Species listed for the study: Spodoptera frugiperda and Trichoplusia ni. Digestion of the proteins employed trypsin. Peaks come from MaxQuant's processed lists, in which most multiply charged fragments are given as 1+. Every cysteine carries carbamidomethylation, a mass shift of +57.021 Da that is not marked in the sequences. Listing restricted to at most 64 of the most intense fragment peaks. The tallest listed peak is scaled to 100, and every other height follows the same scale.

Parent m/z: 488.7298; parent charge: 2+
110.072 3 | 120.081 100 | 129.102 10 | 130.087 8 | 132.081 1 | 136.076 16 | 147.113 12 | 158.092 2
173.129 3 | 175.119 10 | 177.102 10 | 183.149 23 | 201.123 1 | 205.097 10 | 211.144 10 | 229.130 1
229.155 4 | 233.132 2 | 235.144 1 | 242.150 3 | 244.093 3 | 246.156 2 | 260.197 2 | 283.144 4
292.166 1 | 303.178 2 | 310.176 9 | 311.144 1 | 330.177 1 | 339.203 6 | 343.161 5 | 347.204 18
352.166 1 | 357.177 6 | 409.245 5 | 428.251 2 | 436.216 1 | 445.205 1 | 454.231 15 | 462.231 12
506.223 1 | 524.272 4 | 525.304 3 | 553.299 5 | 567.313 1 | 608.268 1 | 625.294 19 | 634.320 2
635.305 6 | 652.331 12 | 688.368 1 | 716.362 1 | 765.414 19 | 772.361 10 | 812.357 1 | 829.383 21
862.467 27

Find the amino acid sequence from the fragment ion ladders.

The precursor ion (m/z 488.7298, charge 2+) has a neutral mass of 975.445 Da.

Stepping through the y ions from the C-terminus, beginning from water plus a proton (19.018):
y1 175.119: +156.101 = R
y2 246.156: +71.037 = A
y3 347.204: +101.048 = T
y4 462.231: +115.027 = D
y5 625.294: +163.063 = Y
y6 772.361: +147.067 = F
y7 829.383: +57.022 = G
Gap from the last y ion to MH+: 147.07 = F

Stepping through the b ions from the N-terminus, beginning from a proton (1.007):
b2 205.097: +204.090 = a gap that fits F + G (order open)
b3 352.166: +147.069 = F

The matched peptide is FGFYDTAR, calculated mass 975.445 Da.

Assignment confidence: very high
Labelled peaks: 120.081 imm(F) | 829.383 y7 | 625.294 y5 | 347.204 y3 | 136.076 imm(Y) | 462.231 y4 | 175.119 y1 | 177.102 a2 | 772.361 y6 | 205.097 b2 | 158.092 y1-NH3 | 246.156 y2 | 330.177 y3-NH3 | 229.130 y2-NH3 | 445.205 y4-NH3 | 812.357 y7-NH3 | 608.268 y5-NH3 | 352.166 b3